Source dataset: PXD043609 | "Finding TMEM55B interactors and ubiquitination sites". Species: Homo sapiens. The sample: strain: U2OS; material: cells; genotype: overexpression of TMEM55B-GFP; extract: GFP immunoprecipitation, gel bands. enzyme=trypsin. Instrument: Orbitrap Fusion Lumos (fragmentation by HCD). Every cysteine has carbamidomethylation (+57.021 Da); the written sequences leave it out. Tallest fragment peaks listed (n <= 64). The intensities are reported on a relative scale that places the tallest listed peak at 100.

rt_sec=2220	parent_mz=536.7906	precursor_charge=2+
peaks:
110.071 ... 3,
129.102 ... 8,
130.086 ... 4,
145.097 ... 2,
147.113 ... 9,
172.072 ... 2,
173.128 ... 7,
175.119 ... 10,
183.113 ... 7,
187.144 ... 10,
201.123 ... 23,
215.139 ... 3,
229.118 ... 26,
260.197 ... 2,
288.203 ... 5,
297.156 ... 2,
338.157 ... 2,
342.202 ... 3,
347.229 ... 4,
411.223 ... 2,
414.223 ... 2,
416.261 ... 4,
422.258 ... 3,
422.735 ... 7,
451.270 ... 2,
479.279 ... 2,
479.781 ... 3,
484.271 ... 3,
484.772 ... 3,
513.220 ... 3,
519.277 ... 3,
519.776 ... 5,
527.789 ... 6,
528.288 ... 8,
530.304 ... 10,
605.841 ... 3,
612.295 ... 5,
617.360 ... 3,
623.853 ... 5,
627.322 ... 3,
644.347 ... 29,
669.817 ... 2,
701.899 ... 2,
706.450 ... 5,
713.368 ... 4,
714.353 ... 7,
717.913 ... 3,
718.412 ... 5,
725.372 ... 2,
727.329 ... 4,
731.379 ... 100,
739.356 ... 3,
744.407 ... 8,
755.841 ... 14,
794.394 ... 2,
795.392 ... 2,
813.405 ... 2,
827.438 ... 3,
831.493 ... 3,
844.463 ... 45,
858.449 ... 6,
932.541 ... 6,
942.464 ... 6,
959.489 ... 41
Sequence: LDISNNQLR
Confidence: 0.99
Precursor error: -0.6 ppm; Explained intensity: 66%; Bonds covered: 8 of 8; Protein: Leucine-rich repeat transmembrane protein FLRT2 (FLRT2, O43155); Location: 281-289; Neutral mass: 1071.567 Da; Order not shown by the fragments: none
Fragment assignments:
- y1, 175.119
- a2, 201.123
- b2, 229.118
- y2, 288.203
- b3, 342.202
- b4-H2O, 411.223
- y7-NH3^2, 414.223
- y3, 416.261
- y7^2, 422.735
- parent-H2O^2, 527.789
- parent-H2O^2 iso1, 528.288
- y4, 530.304
- y5-NH3, 627.322
- y5, 644.347
- y6-H2O, 713.368
- y6-NH3, 714.353
- y6, 731.379
- y7-NH3, 827.438
- y7, 844.463
- y8-NH3, 942.464
- y8, 959.489